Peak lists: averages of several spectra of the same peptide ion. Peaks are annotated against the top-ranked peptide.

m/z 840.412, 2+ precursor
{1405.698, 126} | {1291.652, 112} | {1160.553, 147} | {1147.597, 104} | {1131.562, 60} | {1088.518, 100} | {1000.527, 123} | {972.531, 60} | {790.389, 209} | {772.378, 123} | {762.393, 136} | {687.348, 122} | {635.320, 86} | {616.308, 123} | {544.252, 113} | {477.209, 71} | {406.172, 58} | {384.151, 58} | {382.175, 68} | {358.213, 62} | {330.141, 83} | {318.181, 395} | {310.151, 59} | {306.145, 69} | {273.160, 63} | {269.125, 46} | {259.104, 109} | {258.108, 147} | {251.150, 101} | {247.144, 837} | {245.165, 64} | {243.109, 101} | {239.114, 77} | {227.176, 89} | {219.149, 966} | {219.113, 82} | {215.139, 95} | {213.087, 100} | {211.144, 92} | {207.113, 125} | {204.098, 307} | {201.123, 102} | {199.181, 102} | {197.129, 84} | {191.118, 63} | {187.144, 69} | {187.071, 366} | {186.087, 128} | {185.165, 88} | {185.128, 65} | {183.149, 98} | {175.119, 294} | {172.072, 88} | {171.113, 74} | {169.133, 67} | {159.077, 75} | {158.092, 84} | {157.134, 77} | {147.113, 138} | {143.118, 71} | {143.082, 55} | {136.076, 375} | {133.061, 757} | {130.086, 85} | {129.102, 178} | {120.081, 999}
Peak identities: y1 133.06 | y2 204.10 | b2 247.14 | b3 318.18 | b7 790.39 | b9 1000.53 | b10 1147.60 | b12 1291.65 | b13 1405.70 | y2-H2O 186.09 | y2-NH3 187.07 | y3-NH3 258.11 | b6-H2O 635.32 | b7-H2O 772.38 | a2 219.15 | a7 762.39 | a9 972.53 | internal-AA 143.08 | internal-GN 172.07 | internal-PI-CO 183.15 | internal-FA-CO 191.12 | internal-PI 211.14 | internal-FA 219.11 | internal-TH 239.11 | internal-GNA 243.11 | internal-SGN 259.10 | internal-AYA 306.15 | internal-ATH 310.15 | internal-SGNA 330.14 | internal-PIF 358.21 | internal-FAY 382.18 | internal-FSGN 406.17 | internal-PIFSGN 616.31 | immonium F 120.08 | immonium Y 136.08
Putative IDs: {"VFAYATHPIFSGNAAN": 0.99}
Mods: none; Molecular formula: C78H110N20O22; Share of listed intensity explained: 72%; Backbone bonds with an ion: 9 of 15; Protein: Ribose-phosphate pyrophosphokinase (prs, P0A717); Position in protein: 244-259

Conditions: The sample was sourced from Escherichia coli. The spectra were recorded with HCD fragmentation.